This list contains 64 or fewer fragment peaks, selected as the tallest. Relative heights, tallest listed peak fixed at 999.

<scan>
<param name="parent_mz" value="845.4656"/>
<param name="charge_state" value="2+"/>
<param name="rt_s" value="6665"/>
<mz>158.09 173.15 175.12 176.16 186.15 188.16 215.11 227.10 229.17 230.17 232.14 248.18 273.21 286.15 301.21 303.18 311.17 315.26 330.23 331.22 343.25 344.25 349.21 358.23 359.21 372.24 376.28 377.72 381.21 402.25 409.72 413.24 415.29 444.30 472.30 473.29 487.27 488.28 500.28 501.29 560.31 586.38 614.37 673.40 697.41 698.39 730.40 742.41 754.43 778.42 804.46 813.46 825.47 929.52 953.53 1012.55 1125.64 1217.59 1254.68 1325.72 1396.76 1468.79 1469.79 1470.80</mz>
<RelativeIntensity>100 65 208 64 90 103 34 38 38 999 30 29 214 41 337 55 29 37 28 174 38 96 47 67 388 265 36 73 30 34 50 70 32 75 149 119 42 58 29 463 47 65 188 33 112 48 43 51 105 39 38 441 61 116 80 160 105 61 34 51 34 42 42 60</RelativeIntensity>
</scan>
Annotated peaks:
y1 175.12
y2 232.14
y3 303.18
y4 402.25
y6 560.31
y7 673.40
y10 929.52
b1 301.21
b2 372.24
b3 501.29
b4 614.37
y1-NH3 158.09
y2-NH3 215.11
y3-NH3 286.15
y11-CH4SO 1012.55
y12-CH4SO 1125.64
y13-CH4SO 1254.68
y14-CH4SO 1325.72
b5-CH4SO 697.41
b6-CH4SO 754.43
b7-CH4SO 825.47
b8-CH4SO 953.53
a1 273.21
a2 344.25
a4 586.38
precursor-CH4SO++ 813.46
intact tag 230.17
Leading candidate: [TMT6plex]-AAELM[Oxidation]GAQLSAVAGR
Est. probability: 0.99
Formula: C68[13C]4H125N20[15N]O23S
Share of listed intensity explained: 65%
Bond coverage: 11 of 14
Measured neutral mass: 1688.917 Da
Stretches of unproven order: G6-Q8, S10-A11

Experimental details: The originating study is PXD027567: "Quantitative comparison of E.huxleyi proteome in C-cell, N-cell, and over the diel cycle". Sample from Emiliania huxleyi. Protein cleavage by trypsin. Tandem mass spectra were obtained on Q Exactive HF by means of HCD fragmentation.